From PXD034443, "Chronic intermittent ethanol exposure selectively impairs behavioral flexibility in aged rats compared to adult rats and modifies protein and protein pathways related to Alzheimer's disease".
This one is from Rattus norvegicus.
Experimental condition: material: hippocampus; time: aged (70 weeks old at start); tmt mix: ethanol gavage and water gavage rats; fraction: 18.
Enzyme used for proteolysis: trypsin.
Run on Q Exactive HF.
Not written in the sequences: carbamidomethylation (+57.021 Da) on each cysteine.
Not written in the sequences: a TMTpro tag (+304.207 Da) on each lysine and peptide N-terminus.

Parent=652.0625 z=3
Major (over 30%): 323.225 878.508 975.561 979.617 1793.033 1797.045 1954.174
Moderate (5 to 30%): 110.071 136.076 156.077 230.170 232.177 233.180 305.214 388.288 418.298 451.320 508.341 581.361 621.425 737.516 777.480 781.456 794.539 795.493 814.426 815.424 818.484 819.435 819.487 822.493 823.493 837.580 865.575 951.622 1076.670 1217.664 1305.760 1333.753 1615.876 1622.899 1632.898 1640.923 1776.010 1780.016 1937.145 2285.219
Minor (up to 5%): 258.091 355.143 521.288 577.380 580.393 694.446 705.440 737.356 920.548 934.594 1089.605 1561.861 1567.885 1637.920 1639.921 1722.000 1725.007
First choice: KGANPPCLGK (confident)
Theoretical neutral mass: 1953.1651 Da; Precursor mass error: +0.3 ppm; Intensity explained: 50%; Cleavages seen: 9 of 9; Neutral mass: 1953.166 Da; Order not fixed by the main ion series: none
Annotation: {"258.091": "internal PC", "305.214": "cleaved tag", "355.143": "internal PPC", "451.320": "y1", "508.341": "y2", "621.425": "y3", "737.516": "b1", "781.456": "y4", "794.539": "b2", "837.580": "a3", "865.575": "b3", "878.508": "y5", "951.622": "a4", "975.561": "y6", "979.617": "b4", "1076.670": "b5", "1089.605": "y7", "1217.664": "y9", "1305.760": "a7", "1333.753": "b7", "1954.174": "precursor"}